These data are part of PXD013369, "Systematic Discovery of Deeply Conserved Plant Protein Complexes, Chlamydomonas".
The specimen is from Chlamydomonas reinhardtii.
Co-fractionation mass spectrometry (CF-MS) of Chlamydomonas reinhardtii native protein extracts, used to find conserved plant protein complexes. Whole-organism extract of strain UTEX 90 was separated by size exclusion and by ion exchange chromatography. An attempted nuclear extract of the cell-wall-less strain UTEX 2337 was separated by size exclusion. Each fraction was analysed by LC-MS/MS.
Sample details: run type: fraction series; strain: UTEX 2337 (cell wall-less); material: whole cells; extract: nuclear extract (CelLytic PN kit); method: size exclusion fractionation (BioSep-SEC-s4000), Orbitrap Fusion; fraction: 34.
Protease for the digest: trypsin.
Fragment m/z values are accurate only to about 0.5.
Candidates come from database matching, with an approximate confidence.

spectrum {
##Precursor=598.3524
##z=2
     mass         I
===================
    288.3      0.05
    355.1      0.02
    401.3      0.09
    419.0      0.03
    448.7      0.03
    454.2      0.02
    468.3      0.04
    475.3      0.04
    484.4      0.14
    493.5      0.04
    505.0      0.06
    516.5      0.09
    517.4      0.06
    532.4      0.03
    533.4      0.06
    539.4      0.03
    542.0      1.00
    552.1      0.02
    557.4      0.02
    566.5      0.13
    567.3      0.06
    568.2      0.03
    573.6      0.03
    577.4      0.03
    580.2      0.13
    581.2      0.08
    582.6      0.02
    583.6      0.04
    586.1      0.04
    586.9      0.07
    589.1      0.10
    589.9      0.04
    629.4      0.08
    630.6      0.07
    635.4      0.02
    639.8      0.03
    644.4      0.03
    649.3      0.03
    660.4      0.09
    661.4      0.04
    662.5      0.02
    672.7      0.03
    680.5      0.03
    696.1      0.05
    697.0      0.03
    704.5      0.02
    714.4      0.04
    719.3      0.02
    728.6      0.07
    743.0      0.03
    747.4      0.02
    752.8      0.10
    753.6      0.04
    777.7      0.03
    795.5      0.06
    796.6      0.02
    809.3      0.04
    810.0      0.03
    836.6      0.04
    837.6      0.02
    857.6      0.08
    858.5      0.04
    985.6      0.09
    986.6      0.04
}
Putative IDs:
* IPQEVLDLIR, probability 99%
Mass error: -5.8 ppm | Intensity explained: 48% | Backbone bonds with an ion: 8 of 9 | Source protein: Sulfotransferase domain-containing protein (CHLRE_01g022600v5, A0A2K3E690) | Residues: 585-594 | Precursor neutral mass: 1194.690 Da | Order not fixed by the main ion series: I9-R10
Explained peaks:
- 288.3: y2 +IR
- 401.3: y3 +L
- 516.5: y4 +D
- 629.4: y5 +L
- 728.6: y6 +V
- 857.6: y7 +E
- 985.6: y8 +Q
- 542.0: y9^2 +P
- 468.3: b4
- 680.5: b6 +VL
- 795.5: b7 +D
- 484.4: y8-H2O^2
- 539.4: a5
- 796.6: b7 iso1
- 858.5: y7 iso1
- 986.6: y8 iso1